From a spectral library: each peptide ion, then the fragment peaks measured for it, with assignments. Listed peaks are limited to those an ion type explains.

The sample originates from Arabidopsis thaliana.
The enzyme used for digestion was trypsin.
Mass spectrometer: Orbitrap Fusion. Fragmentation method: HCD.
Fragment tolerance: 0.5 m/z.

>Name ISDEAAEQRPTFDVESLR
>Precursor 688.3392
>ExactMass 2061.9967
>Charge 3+
#Peak m/z,Int.,label
200.96,166,b2
298.07,69,b3-H2O
316.12,115,b3
532.36,61,y9 2+
603.34,249,y5
604.31,92,y5 iso1
673.35,63,b12 2+
674.62,338,y11 2+
739.03,249,y12 2+
774.50,519,y13 2+
810.26,986,y14 2+
874.38,263,y15 2+
931.97,999,y16 2+
966.44,244,y8
975.42,675,y17 2+
1063.44,124,y9
ID confidence: 99%

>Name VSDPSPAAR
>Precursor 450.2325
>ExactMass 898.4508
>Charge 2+
#Peak m/z,Int.,label
207.60,60,y4 2+
228.18,23,y2-H2O
284.10,69,b3-H2O
299.84,147,y6 2+
302.18,29,b3
397.22,44,y4-NH3
414.28,230,y4
415.24,58,y4 iso1
501.41,142,y5
502.46,16,y5 iso1
580.36,38,y6-H2O
581.38,40,y6-NH3
598.37,999,y6
599.31,429,y6 iso1
713.44,83,y7
714.50,27,y7 iso1
800.47,154,y8
801.51,66,y8 iso1
ID confidence: 99%

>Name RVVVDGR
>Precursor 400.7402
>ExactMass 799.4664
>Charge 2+
#Peak m/z,Int.,label
232.18,999,y2
239.32,130,b2-NH3
330.03,39,y3-NH3
347.25,46,y3
355.34,116,b3
446.26,34,y4
454.15,94,b4
527.19,36,y5-H2O
545.21,88,y5
546.29,31,y5 iso1
569.31,534,b5
570.27,236,b5 iso1
626.33,107,b6
644.43,160,y6
ID confidence: 99%

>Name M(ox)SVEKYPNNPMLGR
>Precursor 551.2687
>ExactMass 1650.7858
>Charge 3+
#Peak m/z,Int.,label
207.04,67,a2
232.15,94,y2
235.10,152,b2
287.27,271,y5 2+ or b5-H2O 2+
327.22,171,y3-H2O
334.14,81,b3
345.25,188,y3
450.00,78,y8 2+
476.32,236,y4
477.36,75,y4 iso1
483.27,65,b8 2+
531.46,126,y9 2+ or b9-H2O 2+
545.45,64,p-H2O 3+
573.34,999,y5
574.30,341,y5 iso1
595.29,88,y10 2+
660.07,131,y11 2+
687.26,110,y6
753.12,83,y13 2+
801.41,60,y7
898.51,451,y8
899.46,289,y8 iso1
1061.50,123,y9
ID confidence: 99%

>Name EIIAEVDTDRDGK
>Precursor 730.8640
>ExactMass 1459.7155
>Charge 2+
#Peak m/z,Int.,label
204.09,180,y2
215.12,709,a2
225.11,118,b2-H2O
243.12,845,b2
338.23,220,b3-H2O
356.29,247,b3
409.29,119,b4-H2O
427.24,137,b4
475.32,166,y4
517.96,159,y9 2+
553.40,357,y10 2+
556.32,121,b5
609.80,385,y11 2+
691.32,351,y6
692.31,136,y6 iso1
722.35,532,p-H2O 2+
806.40,553,y7
807.44,208,y7 iso1
853.39,133,b8-H2O
905.45,638,y8
906.41,296,y8 iso1
1016.51,105,y9-H2O
1034.49,703,y9
1035.59,274,y9 iso1
1105.47,999,y10
1106.54,541,y10 iso1
1218.64,482,y11
1219.60,260,y11 iso1
ID confidence: 99%

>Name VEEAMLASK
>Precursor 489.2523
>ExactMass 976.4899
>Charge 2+
#Peak m/z,Int.,label
201.03,999,a2
229.15,625,b2
234.08,241,y2
305.26,365,y3
330.10,56,a3
358.10,66,b3
418.31,242,y4
429.20,43,b4
549.34,188,y5
550.36,51,y5 iso1
560.24,37,b5
620.41,345,y6
621.32,87,y6 iso1
749.43,910,y7
750.41,432,y7 iso1
860.43,141,y8-H2O
861.57,63,y8-H2O iso1
878.40,548,y8
879.39,241,y8 iso1
ID confidence: 99%